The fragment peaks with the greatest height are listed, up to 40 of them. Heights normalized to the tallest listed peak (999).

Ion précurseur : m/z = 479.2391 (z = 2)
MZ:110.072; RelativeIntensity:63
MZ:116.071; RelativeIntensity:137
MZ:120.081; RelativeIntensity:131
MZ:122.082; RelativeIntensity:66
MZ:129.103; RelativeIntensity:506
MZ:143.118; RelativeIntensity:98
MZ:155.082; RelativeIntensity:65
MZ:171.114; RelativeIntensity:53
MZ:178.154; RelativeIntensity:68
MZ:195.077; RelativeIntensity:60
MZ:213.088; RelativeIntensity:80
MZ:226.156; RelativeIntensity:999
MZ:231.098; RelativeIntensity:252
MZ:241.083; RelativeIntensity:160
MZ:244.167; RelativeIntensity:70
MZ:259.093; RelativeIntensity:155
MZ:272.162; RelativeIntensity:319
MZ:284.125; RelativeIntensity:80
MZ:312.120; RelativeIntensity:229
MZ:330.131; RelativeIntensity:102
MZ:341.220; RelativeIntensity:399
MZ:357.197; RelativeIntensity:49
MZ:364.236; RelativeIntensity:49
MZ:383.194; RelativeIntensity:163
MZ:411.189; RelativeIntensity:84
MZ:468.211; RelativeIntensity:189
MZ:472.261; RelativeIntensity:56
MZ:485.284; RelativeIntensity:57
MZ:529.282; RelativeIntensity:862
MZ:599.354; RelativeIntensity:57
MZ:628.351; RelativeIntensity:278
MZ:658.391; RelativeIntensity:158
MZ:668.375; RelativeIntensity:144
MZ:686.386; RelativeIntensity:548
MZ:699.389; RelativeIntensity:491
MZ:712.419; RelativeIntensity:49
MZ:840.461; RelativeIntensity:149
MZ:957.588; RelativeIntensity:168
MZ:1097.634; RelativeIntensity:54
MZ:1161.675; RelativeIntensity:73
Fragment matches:
116.071: y1
143.118: internal-AV-CO
171.114: internal-AV
226.156: y2-H2O
231.098: a2
241.083: b2-H2O
244.167: y2
259.093: b2
312.120: b3-H2O
330.131: b3
341.220: y3
357.197: internal-MPK
411.189: b4-H2O
468.211: b5-H2O
472.261: y4
529.282: y5
628.351: y6
699.389: y7
Possible peptides:
1. EEAVGMPKP: 0.99
Intensity explained: 60%; Cleavages seen: 7 of 8; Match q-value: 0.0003; Protein: Rho guanine nucleotide exchange factor 40 (ARHGEF40, Q8TER5); Taxon: Homo sapiens

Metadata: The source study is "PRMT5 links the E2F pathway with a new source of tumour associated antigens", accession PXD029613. Taxonomy: Homo sapiens. Experimental condition: strain: HCT116; material: colon cancer cells. No protease was added before measurement. The instrument was Orbitrap Fusion Lumos.